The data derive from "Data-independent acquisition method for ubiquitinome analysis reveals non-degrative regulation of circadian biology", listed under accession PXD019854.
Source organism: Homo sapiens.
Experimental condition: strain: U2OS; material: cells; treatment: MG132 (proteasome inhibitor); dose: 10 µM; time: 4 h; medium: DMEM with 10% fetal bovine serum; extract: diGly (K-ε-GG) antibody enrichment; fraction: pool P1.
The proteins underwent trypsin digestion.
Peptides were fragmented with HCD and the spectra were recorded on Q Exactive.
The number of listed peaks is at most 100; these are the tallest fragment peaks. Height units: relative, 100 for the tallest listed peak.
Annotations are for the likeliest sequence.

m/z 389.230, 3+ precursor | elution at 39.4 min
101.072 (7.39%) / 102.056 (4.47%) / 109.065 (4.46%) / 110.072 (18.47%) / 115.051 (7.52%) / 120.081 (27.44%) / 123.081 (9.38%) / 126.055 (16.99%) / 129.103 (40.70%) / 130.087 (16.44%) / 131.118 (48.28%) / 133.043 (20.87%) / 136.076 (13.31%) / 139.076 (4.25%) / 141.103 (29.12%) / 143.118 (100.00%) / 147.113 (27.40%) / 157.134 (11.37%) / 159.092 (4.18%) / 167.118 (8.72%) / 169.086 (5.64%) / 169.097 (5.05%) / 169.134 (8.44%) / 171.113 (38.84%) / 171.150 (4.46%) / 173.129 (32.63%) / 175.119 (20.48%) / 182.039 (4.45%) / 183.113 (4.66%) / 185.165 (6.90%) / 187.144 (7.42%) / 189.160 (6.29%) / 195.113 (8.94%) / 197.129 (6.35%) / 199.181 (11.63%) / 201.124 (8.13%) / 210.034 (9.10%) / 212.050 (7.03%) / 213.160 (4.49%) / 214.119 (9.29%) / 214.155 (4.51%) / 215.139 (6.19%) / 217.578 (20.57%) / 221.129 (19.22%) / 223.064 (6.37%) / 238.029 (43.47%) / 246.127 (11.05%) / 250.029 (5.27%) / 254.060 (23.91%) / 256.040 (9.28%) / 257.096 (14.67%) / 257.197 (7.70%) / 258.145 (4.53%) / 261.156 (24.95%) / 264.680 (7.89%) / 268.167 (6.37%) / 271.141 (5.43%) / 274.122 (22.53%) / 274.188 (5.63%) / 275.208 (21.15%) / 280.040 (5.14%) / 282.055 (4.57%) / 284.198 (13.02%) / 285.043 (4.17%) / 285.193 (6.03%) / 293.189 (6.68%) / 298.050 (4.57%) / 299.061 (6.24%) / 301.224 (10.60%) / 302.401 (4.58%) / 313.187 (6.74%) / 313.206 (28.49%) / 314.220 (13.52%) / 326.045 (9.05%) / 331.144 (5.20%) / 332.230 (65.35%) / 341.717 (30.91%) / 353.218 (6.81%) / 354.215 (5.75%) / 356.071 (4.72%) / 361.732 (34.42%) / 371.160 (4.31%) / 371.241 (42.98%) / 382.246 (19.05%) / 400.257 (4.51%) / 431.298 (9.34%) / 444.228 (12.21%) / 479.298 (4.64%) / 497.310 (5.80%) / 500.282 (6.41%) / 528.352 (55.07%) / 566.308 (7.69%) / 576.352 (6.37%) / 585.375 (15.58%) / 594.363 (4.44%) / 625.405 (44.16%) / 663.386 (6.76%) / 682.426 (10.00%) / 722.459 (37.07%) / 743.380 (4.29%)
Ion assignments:
ion	m/z
y(1)+	147.113
y(2)+	332.230
y(3)+	431.298
y(4)+	528.352
y(4)++	264.680
y(5)+	625.405
y(5)++	313.206
y(6)+	722.459
y(6)++	361.732
b(2)+	171.113
b(3)+	284.198
b(4)+	444.228
y(1)-H2O+	129.103
y(1)-NH3+	130.087
y(2)-H2O+	314.220
y(6)-NH3++	353.218
a(2)+	143.118
PVK(cam) internal	382.246
PPVK(cam) internal	479.298
PPPVK(cam) internal	576.352
imm. C(cam)	133.043
Peptide: AVLC(cam)PPPVK(cam)K (fair)
Measured neutral mass: 1164.668 Da